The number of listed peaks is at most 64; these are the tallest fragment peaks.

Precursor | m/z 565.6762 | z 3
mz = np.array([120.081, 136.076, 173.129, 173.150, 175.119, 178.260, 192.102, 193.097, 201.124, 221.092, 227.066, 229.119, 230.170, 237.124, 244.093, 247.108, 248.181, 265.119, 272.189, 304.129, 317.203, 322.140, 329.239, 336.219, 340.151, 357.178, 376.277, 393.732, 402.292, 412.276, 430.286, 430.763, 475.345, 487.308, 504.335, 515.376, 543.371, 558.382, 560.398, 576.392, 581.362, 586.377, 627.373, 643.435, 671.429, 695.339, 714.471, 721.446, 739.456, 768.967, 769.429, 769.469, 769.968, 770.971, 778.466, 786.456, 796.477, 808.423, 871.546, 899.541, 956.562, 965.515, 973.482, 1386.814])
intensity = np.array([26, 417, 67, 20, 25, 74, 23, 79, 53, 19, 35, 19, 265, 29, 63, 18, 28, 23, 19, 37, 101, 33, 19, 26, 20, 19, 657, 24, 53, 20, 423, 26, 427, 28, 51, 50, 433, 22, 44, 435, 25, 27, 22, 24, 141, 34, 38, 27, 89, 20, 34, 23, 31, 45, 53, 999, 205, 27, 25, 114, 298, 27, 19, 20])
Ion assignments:
* 376.277 = y1
* 475.345 = y2
* 576.392 = y3
* 739.456 = y4
* 796.477 = y5
* 317.203 = b1
* 430.286 = b2
* 543.371 = b3
* 671.429 = b4
* 786.456 = b5
* 899.541 = b6
* 956.562 = b7
* 558.382 = y3-H2O
* 721.446 = y4-H2O
* 778.466 = y5-H2O
* 412.276 = b2-H2O
* 769.429 = b5-NH3
* 402.292 = a2
* 515.376 = a3
* 643.435 = a4
* 871.546 = a6
* 173.129 = int(TV-CO)
* 193.097 = int(GY-CO)
* 201.124 = int(TV)
* 221.092 = int(GY)
* 229.119 = int(DL)
* 237.124 = int(YT-CO)
* 244.093 = int(QD)
* 247.108 = int(YT-H2O)
* 265.119 = int(YT)
* 304.129 = int(GYT-H2O)
* 322.140 = int(GYT)
* 357.178 = int(LQD)
* 136.076 = imm(Y)
* 230.170 = tag ion
Putative peptide: [TMT6plex]-SLLQDLGYTVK[TMT6plex] (prob. 99%)
Monoisotopic mass: 1694.0020 Da
Precursor error: +2.8 ppm
Matched intensity: 87%
Cleavages seen: 10 of 10

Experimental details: Sample source (organism): Cricetulus griseus. Recorded for this sample: tmt channels: CHO-K1-IgG cells, CHL-YN-IgG cells, lung tissue (triplicates); fraction: 24. Digestion enzyme: trypsin. The peptide ions were fragmented by HCD; the mass spectrometer was Orbitrap Fusion Lumos.